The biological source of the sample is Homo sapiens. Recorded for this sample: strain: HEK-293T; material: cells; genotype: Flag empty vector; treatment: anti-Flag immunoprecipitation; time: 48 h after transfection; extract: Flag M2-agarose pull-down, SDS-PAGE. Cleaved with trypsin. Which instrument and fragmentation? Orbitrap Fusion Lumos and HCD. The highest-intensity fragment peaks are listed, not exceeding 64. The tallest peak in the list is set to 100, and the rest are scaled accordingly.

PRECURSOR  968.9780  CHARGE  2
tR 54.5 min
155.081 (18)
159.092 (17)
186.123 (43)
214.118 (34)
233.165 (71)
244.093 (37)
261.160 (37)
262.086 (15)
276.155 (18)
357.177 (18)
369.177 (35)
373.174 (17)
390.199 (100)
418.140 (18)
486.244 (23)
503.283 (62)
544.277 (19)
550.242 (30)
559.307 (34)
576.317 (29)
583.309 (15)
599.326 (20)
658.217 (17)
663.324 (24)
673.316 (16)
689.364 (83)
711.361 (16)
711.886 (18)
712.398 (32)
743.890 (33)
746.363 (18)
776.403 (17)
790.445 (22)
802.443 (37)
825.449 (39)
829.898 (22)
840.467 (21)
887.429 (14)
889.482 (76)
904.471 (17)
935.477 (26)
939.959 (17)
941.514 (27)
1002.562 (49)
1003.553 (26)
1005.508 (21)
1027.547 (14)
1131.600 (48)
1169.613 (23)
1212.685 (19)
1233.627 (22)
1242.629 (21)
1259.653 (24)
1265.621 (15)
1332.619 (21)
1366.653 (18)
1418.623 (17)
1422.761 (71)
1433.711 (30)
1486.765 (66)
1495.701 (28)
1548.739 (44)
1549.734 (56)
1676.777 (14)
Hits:
* FLQDC(pam)QELSLWINEK (high, 90%)
Chemical formula: C87H133N21O27S; Theoretical neutral mass: 1935.9400 Da; Error: +0.7 ppm; Intensity explained: 46%; Bonds covered: 12 of 14; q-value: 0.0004; Measured neutral mass: 1935.941 Da; Stretches of unproven order: F1-L2, E14-K15
Matched peaks: y3+ = 390.199 | y5+ = 689.364 | y7+ = 889.482 | a2+ = 233.165 | y4+ = 503.283 | y12+ isotope = 1549.734 | y8+ = 1002.562 | y9+ = 1131.600 | y12+ = 1548.739 | int(QD) = 244.093 | y6+ = 802.443 | b2+ = 261.160 | y11+ = 1433.711 | y10+ = 1259.653 | y13-H2O++ = 829.898 | y10-NH3+ = 1242.629 | int(QDC(pam)) = 418.140 | int(LQD) = 357.177 | y2+ = 276.155 | y3-NH3+ = 373.174 | imm. W = 159.092 | y13+ = 1676.777